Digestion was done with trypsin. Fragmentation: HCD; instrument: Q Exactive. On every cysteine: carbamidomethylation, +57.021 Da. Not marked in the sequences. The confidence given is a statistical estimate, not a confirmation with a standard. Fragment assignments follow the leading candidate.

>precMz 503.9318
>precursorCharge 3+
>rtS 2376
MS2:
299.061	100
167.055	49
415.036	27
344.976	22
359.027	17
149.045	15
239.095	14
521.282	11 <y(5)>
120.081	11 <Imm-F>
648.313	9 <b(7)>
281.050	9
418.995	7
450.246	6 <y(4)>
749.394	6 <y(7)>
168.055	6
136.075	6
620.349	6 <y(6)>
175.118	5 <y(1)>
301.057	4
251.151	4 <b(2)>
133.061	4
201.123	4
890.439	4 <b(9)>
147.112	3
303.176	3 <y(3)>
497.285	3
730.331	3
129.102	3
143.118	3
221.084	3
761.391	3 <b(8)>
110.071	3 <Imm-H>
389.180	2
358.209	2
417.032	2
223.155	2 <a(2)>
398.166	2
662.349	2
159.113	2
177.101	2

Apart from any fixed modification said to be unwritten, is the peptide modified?
No, nothing to report.

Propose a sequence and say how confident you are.
HLPGDAGIEVAFAGR (confidence 0.99)

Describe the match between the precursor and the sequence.
A theoretical m/z of 503.9318 puts the error at 0.0 ppm.

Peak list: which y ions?
y1, y3, y4, y5, y6 and y7.

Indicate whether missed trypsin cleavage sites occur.
It has none.

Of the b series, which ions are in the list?
b2, b7, b8 and b9.